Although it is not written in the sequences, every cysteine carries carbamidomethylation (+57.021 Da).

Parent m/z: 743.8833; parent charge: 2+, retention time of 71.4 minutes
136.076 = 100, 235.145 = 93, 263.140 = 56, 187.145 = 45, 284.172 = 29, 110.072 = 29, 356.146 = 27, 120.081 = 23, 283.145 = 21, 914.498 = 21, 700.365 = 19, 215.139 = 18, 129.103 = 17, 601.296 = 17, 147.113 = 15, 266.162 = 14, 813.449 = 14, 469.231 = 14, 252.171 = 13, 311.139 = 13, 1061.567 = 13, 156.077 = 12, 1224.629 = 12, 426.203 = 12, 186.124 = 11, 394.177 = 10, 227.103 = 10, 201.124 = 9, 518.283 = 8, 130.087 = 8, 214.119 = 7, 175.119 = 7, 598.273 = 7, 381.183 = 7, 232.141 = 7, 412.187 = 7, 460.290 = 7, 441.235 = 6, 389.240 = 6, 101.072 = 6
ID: YVYFTIVTTDHK (prob. 99%)
PTMs: none; Molecular formula: C71H103N15O20; Mass error: +1.1 ppm; Explained intensity: 80%; Measured neutral mass: 1485.752 Da
Peak annotations:
136.076 = 100 <Imm-Y>, 235.145 = 93 <a2>, 263.140 = 56 <b2>, 187.145 = 45 <TI-CO internal>, 284.172 = 29 <y2>, 110.072 = 29 <Imm-H>, 356.146 = 27 <unassigned>, 120.081 = 23 <Imm-F>, 283.145 = 21 <YF-CO internal>, 914.498 = 21 <y8>, 700.365 = 19 <y6>, 215.139 = 18 <TI internal>, 129.103 = 17 <y1-H2O>, 601.296 = 17 <y5>, 147.113 = 15 <y1>, 266.162 = 14 <y2-H2O>, 813.449 = 14 <y7>, 469.231 = 14 <unassigned>, 252.171 = 13 <unassigned>, 311.139 = 13 <YF internal>, 1061.567 = 13 <y9>, 156.077 = 12 <unassigned>, 1224.629 = 12 <y10>, 426.203 = 12 <b3>, 186.124 = 11 <unassigned>, 394.177 = 10 <YFT-H2O internal>, 227.103 = 10 <unassigned>, 201.124 = 9 <VT internal>, 518.283 = 8 <unassigned>, 130.087 = 8 <y1-NH3>, 214.119 = 7 <unassigned>, 175.119 = 7 <unassigned>, 598.273 = 7 <unassigned>, 381.183 = 7 <unassigned>, 232.141 = 7 <unassigned>, 412.187 = 7 <YFT internal>, 460.290 = 7 <unassigned>, 441.235 = 6 <unassigned>, 389.240 = 6 <unassigned>, 101.072 = 6 <unassigned>

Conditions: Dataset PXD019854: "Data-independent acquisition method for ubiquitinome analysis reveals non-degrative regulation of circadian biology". The biological material was derived from Homo sapiens. Sample details: strain: U2OS; material: cells; treatment: MG132 (proteasome inhibitor); dose: 10 µM; time: 4 h; medium: DMEM with 10% fetal bovine serum; extract: diGly (K-ε-GG) antibody enrichment; fraction: pool P1. The digest was prepared with trypsin. MS/MS on Q Exactive, fragmentation by HCD.